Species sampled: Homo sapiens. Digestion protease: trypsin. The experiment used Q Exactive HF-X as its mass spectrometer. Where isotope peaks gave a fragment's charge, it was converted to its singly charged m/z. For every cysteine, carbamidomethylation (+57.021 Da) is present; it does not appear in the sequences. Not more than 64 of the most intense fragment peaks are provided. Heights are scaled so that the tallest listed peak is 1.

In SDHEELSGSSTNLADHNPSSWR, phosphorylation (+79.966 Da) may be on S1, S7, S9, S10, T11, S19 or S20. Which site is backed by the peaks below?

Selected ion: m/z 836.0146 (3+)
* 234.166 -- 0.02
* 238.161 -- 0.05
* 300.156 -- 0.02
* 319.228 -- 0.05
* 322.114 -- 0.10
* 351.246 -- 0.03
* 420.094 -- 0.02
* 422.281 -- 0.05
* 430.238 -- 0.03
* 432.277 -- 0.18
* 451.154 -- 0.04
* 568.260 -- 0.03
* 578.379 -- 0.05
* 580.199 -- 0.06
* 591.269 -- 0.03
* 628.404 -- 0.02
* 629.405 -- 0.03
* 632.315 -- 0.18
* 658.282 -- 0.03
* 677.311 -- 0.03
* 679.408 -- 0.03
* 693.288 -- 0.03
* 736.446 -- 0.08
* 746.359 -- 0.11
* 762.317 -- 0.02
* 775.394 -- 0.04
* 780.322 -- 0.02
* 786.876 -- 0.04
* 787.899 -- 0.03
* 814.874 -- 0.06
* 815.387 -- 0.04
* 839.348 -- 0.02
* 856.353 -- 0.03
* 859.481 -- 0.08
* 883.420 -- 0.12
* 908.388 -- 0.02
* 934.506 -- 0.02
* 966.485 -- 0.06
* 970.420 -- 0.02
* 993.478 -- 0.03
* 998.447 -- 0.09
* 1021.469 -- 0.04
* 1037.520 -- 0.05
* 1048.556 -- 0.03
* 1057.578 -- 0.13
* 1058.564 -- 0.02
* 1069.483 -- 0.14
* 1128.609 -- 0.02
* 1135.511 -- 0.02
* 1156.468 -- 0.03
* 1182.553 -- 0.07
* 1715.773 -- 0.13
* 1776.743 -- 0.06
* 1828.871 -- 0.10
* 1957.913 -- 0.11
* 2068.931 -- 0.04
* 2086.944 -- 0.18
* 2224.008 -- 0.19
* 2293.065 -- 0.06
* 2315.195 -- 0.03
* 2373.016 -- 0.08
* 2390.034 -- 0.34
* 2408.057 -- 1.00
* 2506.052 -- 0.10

The site is S1: S[+79.9663]DHEELSGSSTNLADHNPSSWR. y16 at 1715.773, y19 at 2086.944 and y20 at 2224.008 will fit S1 but will not fit S7. A modification at S1 accounts for y16 at 1715.773, y19 at 2086.944 and y20 at 2224.008, whereas one at S9 does not. ion(s): y16 at 1715.773, y19 at 2086.944 and y20 at 2224.008 | fits: S1 | does not fit: S10.

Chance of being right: 99%
Fragment assignments:
- 2224.008: y20
- 2086.944: y19
- 632.315: y5
- 1069.483: y9
- 1715.773: y16
- 883.420: y7
- 746.359: y6
- 1957.913: y18
- 1828.871: y17
- 322.114: b3-H3PO4
- 998.447: y8
- 1182.553: y10
- 580.199: b5-H3PO4
- 1776.743: b17-H3PO4
- 814.874: y15 2+
- 451.154: b4-H3PO4
- 2068.931: y19-H2O
- 693.288: b6-H3PO4
- 300.156: internal LAD
- 780.322: b7-H3PO4
- 420.094: b3